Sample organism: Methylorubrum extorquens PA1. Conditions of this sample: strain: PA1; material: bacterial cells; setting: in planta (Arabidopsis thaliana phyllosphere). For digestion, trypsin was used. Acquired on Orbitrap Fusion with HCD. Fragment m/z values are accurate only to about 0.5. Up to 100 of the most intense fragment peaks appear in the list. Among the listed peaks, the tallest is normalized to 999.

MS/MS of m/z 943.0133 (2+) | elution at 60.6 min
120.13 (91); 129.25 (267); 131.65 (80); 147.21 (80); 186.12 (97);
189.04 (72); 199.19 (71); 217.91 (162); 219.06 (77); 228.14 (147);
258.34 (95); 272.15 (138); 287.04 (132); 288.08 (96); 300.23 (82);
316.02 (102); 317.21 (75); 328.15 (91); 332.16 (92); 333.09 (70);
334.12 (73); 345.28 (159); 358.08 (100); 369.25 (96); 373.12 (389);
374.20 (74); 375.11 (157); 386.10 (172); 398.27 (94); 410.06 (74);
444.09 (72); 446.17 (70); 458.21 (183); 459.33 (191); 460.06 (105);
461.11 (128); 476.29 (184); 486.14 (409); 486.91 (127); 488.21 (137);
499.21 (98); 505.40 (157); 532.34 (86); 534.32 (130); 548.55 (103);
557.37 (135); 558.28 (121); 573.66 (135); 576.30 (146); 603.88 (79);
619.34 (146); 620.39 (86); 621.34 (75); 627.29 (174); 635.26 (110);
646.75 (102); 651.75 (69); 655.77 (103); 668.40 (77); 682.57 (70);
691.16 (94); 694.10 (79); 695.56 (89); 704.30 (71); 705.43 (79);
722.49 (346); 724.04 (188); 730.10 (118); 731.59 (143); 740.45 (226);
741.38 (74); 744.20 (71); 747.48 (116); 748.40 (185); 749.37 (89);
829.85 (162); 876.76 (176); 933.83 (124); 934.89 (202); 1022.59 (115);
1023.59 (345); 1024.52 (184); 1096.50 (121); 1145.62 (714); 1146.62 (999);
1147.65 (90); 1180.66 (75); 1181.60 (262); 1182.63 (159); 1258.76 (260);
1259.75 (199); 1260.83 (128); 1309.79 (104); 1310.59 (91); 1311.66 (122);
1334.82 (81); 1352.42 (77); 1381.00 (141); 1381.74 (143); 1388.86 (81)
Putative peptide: LNDGVKLPDANITPVYR
Posterior probability: 99%
Other possibilities: n/a
Elemental formula: C84H137N23O26 | Monoisotopic mass: 1884.0105 Da | Matched intensity: 23% | Cleavages seen: 8 of 16 | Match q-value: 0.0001 | Stretches of unproven order: L1-N2, D3-V5, P8-A10, P14-R17
Explained peaks: 534.32: y4, 635.26: y5, 748.40: y6, 1145.62: y10, 1258.76: y11, 694.10: y12^2, 228.14: b2, 499.21: b5, 627.29: b6, 740.45: b7, 1023.59: b10, 722.49: b7-H2O, 741.38: b7 M+1, 749.37: y6 M+1, 1024.52: b10 M+1, 1259.75: y11 M+1